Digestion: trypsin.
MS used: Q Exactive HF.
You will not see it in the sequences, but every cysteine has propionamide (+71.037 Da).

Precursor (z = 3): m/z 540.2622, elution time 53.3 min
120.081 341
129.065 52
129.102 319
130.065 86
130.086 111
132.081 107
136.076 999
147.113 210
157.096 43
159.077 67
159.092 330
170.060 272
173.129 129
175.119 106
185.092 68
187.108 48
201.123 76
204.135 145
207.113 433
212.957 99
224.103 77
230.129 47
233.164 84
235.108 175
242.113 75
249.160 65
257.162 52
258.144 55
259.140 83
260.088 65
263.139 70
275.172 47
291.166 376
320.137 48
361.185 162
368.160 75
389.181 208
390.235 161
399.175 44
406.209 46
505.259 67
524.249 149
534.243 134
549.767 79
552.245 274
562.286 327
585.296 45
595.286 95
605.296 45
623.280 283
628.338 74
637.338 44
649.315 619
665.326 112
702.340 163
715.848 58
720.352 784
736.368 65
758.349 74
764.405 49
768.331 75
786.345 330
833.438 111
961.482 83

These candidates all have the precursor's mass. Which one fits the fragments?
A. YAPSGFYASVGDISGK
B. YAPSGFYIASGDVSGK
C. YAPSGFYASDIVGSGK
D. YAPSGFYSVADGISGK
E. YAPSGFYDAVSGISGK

B, that is, YAPSGFYIASGDVSGK. The number of matched b and y ions is 7 for A, 12 for B, 7 for C, 7 for D and 7 for E.

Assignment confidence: 0.99
Interpreted peaks: 136.076 [imm Y] | 720.352 [y8+] | 649.315 [y7+] | 207.113 [a2+] | 291.166 [y3+] | 120.081 [imm F] | 786.345 [b7+] | 562.286 [y6+] | 129.102 [y1-H2O+] | 623.280 [b6+] | 552.245 [PSGFY internal] | 147.113 [y1+] | 389.181 [PSGF internal] | 235.108 [b2+] | 702.340 [y8-H2O+] | 390.235 [y4+] | 204.135 [y2+] | 665.326 [PSGFYI internal] | 130.086 [y1-NH3+] | 833.438 [y9+] | 595.286 [a6+] | 224.103 [PSG-H2O internal] | 768.331 [b7-H2O+] | 242.113 [PSG internal] | 368.160 [GFY internal] | 758.349 [a7+] | 185.092 [PS internal] | 159.077 [AS internal] | 505.259 [y5+] | 260.088 [SGD internal] | 187.108 [y2-NH3+] | 157.096 [PS-CO internal]